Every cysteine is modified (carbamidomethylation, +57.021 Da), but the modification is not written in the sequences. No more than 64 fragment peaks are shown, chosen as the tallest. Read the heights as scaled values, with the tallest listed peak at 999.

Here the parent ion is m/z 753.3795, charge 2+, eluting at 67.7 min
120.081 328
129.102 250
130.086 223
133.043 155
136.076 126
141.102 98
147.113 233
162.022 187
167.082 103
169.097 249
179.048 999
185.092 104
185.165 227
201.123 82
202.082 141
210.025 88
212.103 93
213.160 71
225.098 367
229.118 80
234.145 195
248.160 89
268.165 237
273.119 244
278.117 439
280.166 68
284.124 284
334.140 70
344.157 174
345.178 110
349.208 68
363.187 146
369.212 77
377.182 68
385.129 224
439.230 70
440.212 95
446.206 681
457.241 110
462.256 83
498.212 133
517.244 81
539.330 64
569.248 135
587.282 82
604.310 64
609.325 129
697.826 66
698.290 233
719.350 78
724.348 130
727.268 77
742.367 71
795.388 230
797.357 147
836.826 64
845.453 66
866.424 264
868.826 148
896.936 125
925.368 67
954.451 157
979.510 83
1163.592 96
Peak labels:
179.048 → y1
446.206 → y4
278.117 → y2
120.081 → immonium F
273.119 → b3
268.165 → internal PAV
344.157 → b4
133.043 → immonium C(cam)
202.082 → b2
457.241 → b5
440.212 → b5-NH3
587.282 → b6-NH3
517.244 → y5
439.230 → b5-H2O
845.453 → b8
604.310 → b6
Assignment: SNAALFQLGSAPAVC - 99%
Molecular formula: C65H104N18O21S; Calculated monoisotopic mass: 1504.7344 Da; Cleavages seen: 10 of 14; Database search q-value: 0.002; Observed mass: 1504.744 Da; Specificity: one end was not made by the enzyme

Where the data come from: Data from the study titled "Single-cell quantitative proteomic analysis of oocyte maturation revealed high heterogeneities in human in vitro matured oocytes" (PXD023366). Sample origin: Homo sapiens. Experimental condition: material: oocyte (single cell); time: germinal vesicle stage; treatment: none (immature). The protease here was trypsin. MS/MS on Q Exactive HF, fragmentation by HCD.